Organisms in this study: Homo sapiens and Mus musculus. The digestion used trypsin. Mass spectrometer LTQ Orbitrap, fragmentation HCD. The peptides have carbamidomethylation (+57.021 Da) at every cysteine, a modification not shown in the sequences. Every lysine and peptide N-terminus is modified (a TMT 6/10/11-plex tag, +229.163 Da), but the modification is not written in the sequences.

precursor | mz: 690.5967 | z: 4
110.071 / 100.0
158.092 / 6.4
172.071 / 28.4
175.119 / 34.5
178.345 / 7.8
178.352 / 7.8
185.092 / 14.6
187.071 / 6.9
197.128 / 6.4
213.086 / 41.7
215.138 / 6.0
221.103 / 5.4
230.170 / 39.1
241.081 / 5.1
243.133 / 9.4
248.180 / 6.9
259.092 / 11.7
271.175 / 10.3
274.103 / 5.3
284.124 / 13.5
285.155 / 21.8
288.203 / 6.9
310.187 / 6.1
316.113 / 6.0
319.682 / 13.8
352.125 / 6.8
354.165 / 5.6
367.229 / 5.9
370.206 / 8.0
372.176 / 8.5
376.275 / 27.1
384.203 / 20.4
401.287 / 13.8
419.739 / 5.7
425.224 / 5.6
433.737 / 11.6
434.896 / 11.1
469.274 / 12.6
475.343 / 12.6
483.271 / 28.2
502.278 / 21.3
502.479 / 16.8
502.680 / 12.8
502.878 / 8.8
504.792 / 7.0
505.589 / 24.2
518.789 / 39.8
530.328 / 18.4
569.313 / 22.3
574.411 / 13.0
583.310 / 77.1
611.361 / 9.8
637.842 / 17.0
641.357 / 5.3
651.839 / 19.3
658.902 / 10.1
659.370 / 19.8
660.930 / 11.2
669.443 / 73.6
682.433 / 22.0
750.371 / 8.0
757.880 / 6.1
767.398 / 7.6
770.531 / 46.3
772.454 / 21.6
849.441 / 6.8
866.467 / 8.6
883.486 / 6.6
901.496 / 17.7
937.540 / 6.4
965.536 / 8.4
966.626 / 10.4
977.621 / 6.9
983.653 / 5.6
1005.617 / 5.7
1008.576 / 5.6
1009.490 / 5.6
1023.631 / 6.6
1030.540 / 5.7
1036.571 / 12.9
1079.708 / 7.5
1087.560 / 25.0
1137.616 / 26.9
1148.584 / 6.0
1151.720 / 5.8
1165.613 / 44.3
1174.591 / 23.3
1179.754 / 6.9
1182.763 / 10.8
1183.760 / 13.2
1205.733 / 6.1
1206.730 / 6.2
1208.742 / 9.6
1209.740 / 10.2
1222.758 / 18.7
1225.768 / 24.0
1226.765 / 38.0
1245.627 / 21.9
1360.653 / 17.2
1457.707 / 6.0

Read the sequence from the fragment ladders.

Converting the precursor at m/z 690.5967 (4+) to neutral mass gives 2758.358 Da.

y series, C-terminal end first, starting from the mass of water plus a proton (19.018):
y1 175.119: +156.101 = R
y2 288.203: +113.084 = L/I
y3 401.287: +113.084 = L/I
y4 530.328: +129.041 = E
y5 659.370: +129.042 = E
y6 772.454: +113.084 = L/I
y7 901.496: +129.042 = E
y8 1030.540: +129.044 = E
y9 1087.560: +57.020 = G
y10 1174.591: +87.031 = S
y11 1245.627: +71.036 = A
y12 1360.653: +115.026 = D
y13 1457.707: +97.054 = P
From the final y ion to the whole peptide (MH+): 1301.66 = a gap of unknown composition

b series (read from the N-terminus; start 1.007, a proton):
b1 367.229: +366.222 = H with the terminal +229.16
b 767.398: +400.169 = a gap of unknown composition
b 866.467: +99.069 = V
b 965.536: +99.069 = V
b 1036.571: +71.035 = A
b 1165.613: +129.042 = E

From b 1165.613, y 1457.707 and the neutral mass: 137.05 = H

Result: H[400.169 Da]VVAEHPDASGEELEELLR, incomplete where a mass is shown. L is written for L/I.

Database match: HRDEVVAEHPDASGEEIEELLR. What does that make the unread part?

- RDE: calculated 400.171, observed 400.169
Its calculated mass is 2758.372 Da, and the precursor gives 2758.358.

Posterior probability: 99%
Ions assigned: imm H at 110.071; b8++ at 583.310; b8 at 1165.613; internal-PD at 213.086; b7++ at 518.789; intact tag at 230.170; y1 at 175.119; b6++ at 483.271; a8 at 1137.616; y9 at 1087.560; b11+++ at 505.589; y10 at 1174.591; y11 at 1245.627; y6 at 772.454; b4++ at 384.203; y5 at 659.370; b9++ at 651.839; y4 at 530.328; y7 at 901.496; y12 at 1360.653; internal-PD-CO at 185.092; y3 at 401.287; b3++ at 319.682; internal-PDA at 284.124; b7 at 1036.571; internal-EE at 259.092; b5++ at 433.737; b9+++ at 434.896; y2-NH3 at 271.175; internal-EI at 243.133; b5 at 866.467; internal-EEI at 372.176; b6 at 965.536; b4-NH3 at 750.371; b4 at 767.398; internal-DA at 187.071; y2 at 288.203; b5-NH3 at 849.441; y7-H2O at 883.486; a6 at 937.540; y1-NH3 at 158.092; b11++ at 757.880; internal-GEE at 316.113; b8-NH3 at 1148.584; internal-EI-CO at 215.138; y13 at 1457.707; b1 at 367.229; y8 at 1030.540; b5-NH3++ at 425.224; a7 at 1008.576; internal-EEI-H2O at 354.165; internal-DAS at 274.103; y5-H2O at 641.357; internal-EE-H2O at 241.081